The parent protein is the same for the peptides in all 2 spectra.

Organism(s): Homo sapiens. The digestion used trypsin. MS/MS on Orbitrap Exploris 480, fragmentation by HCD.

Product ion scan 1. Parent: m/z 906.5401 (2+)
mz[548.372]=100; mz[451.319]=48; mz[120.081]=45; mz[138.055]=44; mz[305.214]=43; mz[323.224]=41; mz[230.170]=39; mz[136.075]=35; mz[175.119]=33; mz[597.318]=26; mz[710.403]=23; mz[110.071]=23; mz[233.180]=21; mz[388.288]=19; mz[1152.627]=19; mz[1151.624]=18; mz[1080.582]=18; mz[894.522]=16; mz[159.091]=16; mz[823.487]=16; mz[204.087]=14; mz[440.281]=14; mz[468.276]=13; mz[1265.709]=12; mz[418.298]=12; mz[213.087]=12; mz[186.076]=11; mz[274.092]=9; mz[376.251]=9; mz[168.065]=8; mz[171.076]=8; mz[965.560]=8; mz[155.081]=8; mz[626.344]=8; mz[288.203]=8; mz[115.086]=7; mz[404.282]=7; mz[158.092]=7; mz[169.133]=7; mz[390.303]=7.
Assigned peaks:
ion	m/z
imm Y	136.075
whole tag	305.214
a1	440.281
y1	451.319
b1	468.276
y2	548.372
b2	597.318
b3	710.403
b4	823.487
b5	894.522
b6	965.560
b7	1080.582
b8	1151.624
b8 isotope	1152.627
Peptide candidates: {"[+304.2071]-YEILAAN[+0.9840]AIPK[+304.2071]": "secure"}

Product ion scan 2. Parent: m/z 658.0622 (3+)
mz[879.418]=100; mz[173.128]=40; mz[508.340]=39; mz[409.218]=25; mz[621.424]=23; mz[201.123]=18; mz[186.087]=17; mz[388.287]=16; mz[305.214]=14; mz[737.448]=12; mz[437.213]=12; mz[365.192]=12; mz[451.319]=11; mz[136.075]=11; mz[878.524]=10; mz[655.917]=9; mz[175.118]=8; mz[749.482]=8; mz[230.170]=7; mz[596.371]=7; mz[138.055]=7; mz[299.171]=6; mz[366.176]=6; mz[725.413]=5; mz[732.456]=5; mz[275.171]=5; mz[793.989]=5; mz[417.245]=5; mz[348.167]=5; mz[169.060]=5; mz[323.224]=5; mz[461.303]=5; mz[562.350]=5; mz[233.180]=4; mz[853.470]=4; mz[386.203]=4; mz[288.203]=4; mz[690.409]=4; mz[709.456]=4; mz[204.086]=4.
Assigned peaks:
ion	m/z
imm Y	136.075
a2	173.128
b2	201.123
int(GQL)	299.171
whole tag	305.214
b4	386.203
y1	451.319
y2	508.340
y3	621.424
y6 2+	655.917
int(K[+304.2071]EQ)	690.409
int(LYK[+304.2071])	709.456
int(YK[+304.2071]E)	725.413
y4-NH3	732.456
y7 2+	737.448
y4	749.482
y8 2+	793.989
int(YK[+304.2071]EQ)	853.470
y5	878.524
Peptide candidates: {"TVGQLYK[+304.2071]EQLGK[+304.2071]": "secure"}

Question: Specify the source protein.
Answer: Myosin-11 (MYH11, P35749).